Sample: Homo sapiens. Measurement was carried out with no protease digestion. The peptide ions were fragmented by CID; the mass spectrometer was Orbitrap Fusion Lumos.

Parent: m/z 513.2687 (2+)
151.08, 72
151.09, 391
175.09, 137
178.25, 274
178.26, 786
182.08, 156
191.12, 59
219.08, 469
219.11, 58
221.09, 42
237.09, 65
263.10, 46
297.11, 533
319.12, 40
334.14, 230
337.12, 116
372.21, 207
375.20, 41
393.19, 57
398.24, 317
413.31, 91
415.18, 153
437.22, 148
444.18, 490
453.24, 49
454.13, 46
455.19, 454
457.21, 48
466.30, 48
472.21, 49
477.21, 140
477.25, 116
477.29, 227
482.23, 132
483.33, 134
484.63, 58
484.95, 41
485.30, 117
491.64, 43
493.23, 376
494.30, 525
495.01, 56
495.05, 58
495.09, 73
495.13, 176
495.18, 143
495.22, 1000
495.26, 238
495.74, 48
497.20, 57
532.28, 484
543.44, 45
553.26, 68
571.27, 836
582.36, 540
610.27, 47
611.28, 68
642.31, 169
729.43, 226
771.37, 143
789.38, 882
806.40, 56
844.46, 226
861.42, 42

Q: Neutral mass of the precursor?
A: Neutral mass: 1024.523 Da; formula: (m/z − 1.00728) × 2.

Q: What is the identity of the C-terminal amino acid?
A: It is tyrosine (Y).

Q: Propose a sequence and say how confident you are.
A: NVIALAFDY
Reliability: high, 99%
Could also be: none in contention

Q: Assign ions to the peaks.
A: 182.08 is y1, 297.11 is y2, 334.14 is AFD internal, 398.24 is b4, 444.18 is y3, 494.30 is b5-NH3, 497.20 is y4-H2O, 582.36 is b6, 729.43 is b7, 844.46 is b8

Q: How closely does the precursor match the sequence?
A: Calc. m/z 513.2687, error -0.1 ppm.